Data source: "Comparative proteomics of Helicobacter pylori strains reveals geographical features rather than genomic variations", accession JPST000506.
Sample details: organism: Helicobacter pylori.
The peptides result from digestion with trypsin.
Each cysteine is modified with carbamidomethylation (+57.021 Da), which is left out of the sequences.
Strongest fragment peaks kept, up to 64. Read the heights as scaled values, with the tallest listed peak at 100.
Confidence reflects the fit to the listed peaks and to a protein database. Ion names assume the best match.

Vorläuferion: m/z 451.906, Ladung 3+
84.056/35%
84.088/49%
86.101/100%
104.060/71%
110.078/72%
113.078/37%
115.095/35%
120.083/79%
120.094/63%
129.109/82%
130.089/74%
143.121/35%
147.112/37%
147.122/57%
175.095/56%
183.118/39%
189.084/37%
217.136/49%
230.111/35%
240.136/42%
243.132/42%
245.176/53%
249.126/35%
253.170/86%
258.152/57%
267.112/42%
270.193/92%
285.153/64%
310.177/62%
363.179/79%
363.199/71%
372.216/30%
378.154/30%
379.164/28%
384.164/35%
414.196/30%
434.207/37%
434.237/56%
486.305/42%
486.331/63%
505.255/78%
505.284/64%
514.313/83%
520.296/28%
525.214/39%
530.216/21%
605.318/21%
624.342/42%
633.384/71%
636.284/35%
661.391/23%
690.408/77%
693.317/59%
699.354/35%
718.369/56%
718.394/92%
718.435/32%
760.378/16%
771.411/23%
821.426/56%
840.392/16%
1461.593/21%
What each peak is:
mz,ion
718.394,b6
270.193,b2
253.170,b2-NH3
514.313,b4
129.109,Imm-R
120.083,Imm-F
363.179,y3
505.255,y5
690.408,a6
130.089,y1-NH3
633.384,a5
693.317,y7
258.152,y2-H2O
434.237,y4
147.112,y1
230.111,int(AAS)
636.284,y6
661.391,b5
840.392,y8
Putative peptide: LRPFFGMAASEK
Match confidence: 0.99
Modified residues: none
Molecular formula: C62H96N16O16S
Matched intensity: 39%
Backbone bonds with an ion: 8 of 11
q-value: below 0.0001
Neutral mass: 1352.696 Da
Residues whose order the peaks leave open: L1-R2, P3-F4, S10-E11